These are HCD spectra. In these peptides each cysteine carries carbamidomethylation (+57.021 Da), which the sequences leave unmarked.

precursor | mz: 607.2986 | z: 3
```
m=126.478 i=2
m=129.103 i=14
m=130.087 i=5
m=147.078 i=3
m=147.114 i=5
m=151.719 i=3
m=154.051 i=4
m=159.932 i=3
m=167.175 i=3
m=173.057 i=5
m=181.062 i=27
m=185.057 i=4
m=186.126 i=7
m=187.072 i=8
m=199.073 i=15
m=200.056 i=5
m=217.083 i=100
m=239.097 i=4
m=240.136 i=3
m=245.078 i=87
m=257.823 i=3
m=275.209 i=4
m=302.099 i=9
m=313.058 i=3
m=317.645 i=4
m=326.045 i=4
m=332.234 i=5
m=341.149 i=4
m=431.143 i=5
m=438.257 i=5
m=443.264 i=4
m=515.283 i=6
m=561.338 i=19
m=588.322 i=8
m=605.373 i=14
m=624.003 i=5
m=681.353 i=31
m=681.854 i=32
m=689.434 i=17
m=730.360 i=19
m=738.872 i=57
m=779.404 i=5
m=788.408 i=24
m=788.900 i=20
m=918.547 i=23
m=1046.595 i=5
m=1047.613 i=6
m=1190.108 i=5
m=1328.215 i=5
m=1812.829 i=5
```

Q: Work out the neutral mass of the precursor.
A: Applying (m/z − 1.00728) × 3 yields 1818.874 Da.

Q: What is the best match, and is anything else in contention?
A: DEVDGEEQTQKTQGKK
ID confidence: secure, 99%

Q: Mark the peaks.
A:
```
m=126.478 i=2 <?>
m=129.103 i=14 <y1-H2O>
m=130.087 i=5 <y1-NH3>
m=147.078 i=3 <?>
m=147.114 i=5 <y1>
m=151.719 i=3 <?>
m=154.051 i=4 <?>
m=159.932 i=3 <?>
m=167.175 i=3 <?>
m=173.057 i=5 <DG internal>
m=181.062 i=27 <?>
m=185.057 i=4 <?>
m=186.126 i=7 <GK internal>
m=187.072 i=8 <GE internal>
m=199.073 i=15 <?>
m=200.056 i=5 <?>
m=217.083 i=100 <a2>
m=239.097 i=4 <?>
m=240.136 i=3 <?>
m=245.078 i=87 <b2>
m=257.823 i=3 <?>
m=275.209 i=4 <y2>
m=302.099 i=9 <DGE internal>
m=313.058 i=3 <?>
m=317.645 i=4 <?>
m=326.045 i=4 <?>
m=332.234 i=5 <y3>
m=341.149 i=4 <?>
m=431.143 i=5 <DGEE internal>
m=438.257 i=5 <?>
m=443.264 i=4 <y4-NH3>
m=515.283 i=6 <y9-NH3²⁺>
m=561.338 i=19 <y5>
m=588.322 i=8 <y10²⁺>
m=605.373 i=14 <?>
m=624.003 i=5 <?>
m=681.353 i=31 <y12²⁺>
m=681.854 i=32 <y12²⁺ M+1>
m=689.434 i=17 <y6>
m=730.360 i=19 <y13-NH3²⁺>
m=738.872 i=57 <y13²⁺>
m=779.404 i=5 <y14-H2O²⁺>
m=788.408 i=24 <y14²⁺>
m=788.900 i=20 <?>
m=918.547 i=23 <y8>
m=1046.595 i=5 <y9>
m=1047.613 i=6 <?>
m=1190.108 i=5 <?>
m=1328.215 i=5 <?>
m=1812.829 i=5 <?>
```

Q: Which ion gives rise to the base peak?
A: You are looking at a2 at m/z 217.083, which corresponds to the first 2 residues (DE), charge 1+, minus CO.

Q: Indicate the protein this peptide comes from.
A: Craniofacial development protein 1 (CFDP1, Q9UEE9), residues 37 to 52.